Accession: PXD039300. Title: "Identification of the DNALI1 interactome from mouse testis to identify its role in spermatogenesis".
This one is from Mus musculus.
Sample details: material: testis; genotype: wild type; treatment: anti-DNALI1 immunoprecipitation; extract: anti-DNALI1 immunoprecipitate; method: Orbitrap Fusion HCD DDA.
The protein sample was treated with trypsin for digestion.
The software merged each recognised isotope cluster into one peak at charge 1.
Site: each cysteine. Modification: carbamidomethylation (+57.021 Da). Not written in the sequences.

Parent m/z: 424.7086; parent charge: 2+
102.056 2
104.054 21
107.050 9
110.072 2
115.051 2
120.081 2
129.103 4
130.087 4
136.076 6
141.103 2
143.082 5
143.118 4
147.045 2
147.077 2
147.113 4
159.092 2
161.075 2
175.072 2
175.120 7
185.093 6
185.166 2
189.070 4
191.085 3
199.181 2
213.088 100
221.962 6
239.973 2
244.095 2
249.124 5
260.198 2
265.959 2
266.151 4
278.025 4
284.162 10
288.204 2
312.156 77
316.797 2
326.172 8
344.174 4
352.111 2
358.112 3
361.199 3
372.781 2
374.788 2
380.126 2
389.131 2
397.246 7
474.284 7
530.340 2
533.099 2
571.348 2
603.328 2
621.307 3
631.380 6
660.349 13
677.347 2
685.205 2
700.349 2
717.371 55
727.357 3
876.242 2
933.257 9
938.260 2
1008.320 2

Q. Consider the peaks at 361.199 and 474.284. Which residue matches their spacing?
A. A difference of 113.085 is observed; it matches leucine or isoleucine (L/I), residue mass 113.084.

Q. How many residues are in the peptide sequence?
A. It contains 7 residues.

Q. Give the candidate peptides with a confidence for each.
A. {"MGGELWR": "99%"}

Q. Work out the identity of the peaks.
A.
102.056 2 E immonium
104.054 21 M immonium
107.050 9 ?
110.072 2 ?
115.051 2 ?
120.081 2 ?
129.103 4 ?
130.087 4 ?
136.076 6 ?
141.103 2 ?
143.082 5 ?
143.118 4 ?
147.045 2 ?
147.077 2 ?
147.113 4 ?
159.092 2 W immonium
161.075 2 a2
175.072 2 ?
175.120 7 y1
185.093 6 ?
185.166 2 ?
189.070 4 b2
191.085 3 ?
199.181 2 ?
213.088 100 ?
221.962 6 ?
239.973 2 ?
244.095 2 internal GGE
249.124 5 ?
260.198 2 ?
265.959 2 ?
266.151 4 ?
278.025 4 ?
284.162 10 ?
288.204 2 ?
312.156 77 ?
316.797 2 ?
326.172 8 ?
344.174 4 y2-17
352.111 2 ?
358.112 3 ?
361.199 3 y2
372.781 2 ?
374.788 2 ?
380.126 2 ?
389.131 2 ?
397.246 7 ?
474.284 7 y3
530.340 2 ?
533.099 2 ?
571.348 2 ?
603.328 2 y4
621.307 3 ?
631.380 6 ?
660.349 13 y5
677.347 2 ?
685.205 2 ?
700.349 2 y6-17
717.371 55 y6
727.357 3 ?
876.242 2 ?
933.257 9 ?
938.260 2 ?
1008.320 2 ?

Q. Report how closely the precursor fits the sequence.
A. Theoretical m/z = 424.7078, thus error = +1.9 ppm.

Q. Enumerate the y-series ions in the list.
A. y1, y2, y3, y4, y5 and y6.

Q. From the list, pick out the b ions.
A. b2.

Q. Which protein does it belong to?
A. Piwi-like protein 1 (Piwil1, Q9JMB7), residues 613 to 619.